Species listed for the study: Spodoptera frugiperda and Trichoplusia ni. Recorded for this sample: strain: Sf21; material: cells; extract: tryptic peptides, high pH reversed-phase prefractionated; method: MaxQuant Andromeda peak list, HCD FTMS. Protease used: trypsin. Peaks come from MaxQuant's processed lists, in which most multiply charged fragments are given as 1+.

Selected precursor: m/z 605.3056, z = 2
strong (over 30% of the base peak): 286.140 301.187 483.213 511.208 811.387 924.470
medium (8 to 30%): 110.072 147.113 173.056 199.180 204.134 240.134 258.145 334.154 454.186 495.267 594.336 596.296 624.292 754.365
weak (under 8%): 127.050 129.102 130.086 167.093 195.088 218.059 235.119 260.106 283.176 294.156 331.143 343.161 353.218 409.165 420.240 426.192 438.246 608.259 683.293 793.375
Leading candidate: GDIIGC(+57.02)VGHPGK
Conf.: near certain
Elemental formula: C51H84N16O16S; Precursor mass error: -0.5 ppm; Matched intensity: 70%; Bonds covered: 10 of 11; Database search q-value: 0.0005
Fragment assignments:
| m/z | ion |
|---|---|
| 110.072 | immonium H |
| 129.102 | y1-H2O |
| 130.086 | y1-NH3 |
| 147.113 | y1 |
| 167.093 | GH-CO internal |
| 173.056 | b2 |
| 195.088 | GH internal |
| 204.134 | y2 |
| 218.059 | GC(+57.02) internal |
| 235.119 | HP internal |
| 258.145 | a3 |
| 260.106 | C(+57.02)V internal |
| 283.176 | y3-H2O |
| 286.140 | b3 |
| 294.156 | VGH internal |
| 301.187 | y3 |
| 331.143 | IGC(+57.02) internal |
| 438.246 | y4 |
| 454.186 | C(+57.02)VGH internal |
| 495.267 | y5 |
| 594.336 | y6 |
| 596.296 | prec-H2O^2 |
| 754.365 | y7 |
| 811.387 | y8 |
| 924.470 | y9 |